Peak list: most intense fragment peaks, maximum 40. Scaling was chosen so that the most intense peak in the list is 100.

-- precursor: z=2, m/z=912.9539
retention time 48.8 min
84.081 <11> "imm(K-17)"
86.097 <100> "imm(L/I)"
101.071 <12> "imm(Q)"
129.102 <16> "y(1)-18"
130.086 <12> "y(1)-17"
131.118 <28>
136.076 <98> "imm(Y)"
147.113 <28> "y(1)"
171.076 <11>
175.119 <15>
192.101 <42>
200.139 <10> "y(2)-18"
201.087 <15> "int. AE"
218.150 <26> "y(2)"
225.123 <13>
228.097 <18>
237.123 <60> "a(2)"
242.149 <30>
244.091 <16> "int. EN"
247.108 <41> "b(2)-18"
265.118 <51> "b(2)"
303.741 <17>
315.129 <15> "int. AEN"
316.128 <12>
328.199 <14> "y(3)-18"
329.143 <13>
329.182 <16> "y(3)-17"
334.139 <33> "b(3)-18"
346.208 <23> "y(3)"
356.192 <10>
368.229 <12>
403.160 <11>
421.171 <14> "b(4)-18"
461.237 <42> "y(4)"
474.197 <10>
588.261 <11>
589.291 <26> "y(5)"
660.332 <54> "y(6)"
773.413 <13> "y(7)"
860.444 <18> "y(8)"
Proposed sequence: YTSSAENVLSLAQDQAK
Confidence: almost certain, 99%
PTMs: none
Calculated monoisotopic mass: 1823.8901 Da
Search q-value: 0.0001
Protein: ATP-binding subunit ClpA (ClpA) (FTRO_0050940, A0A3F3H046)
Species: Fructobacillus tropaeoli
Neutral mass: 1823.893 Da
Residues whose order the peaks leave open: Y1-T2, S3-L9

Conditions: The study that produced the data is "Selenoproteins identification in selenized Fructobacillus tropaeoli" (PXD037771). Sample source (organism): Fructobacillus tropaeoli. Sample details: strain: CRL 2034; material: cell-free extract; medium: MRSf; time: 24 h growth; extract: size-exclusion chromatography selenium peak fraction, trypsin digest. Cleaved with trypsin. Peptides were fragmented with HCD and the spectra were recorded on Q Exactive HF.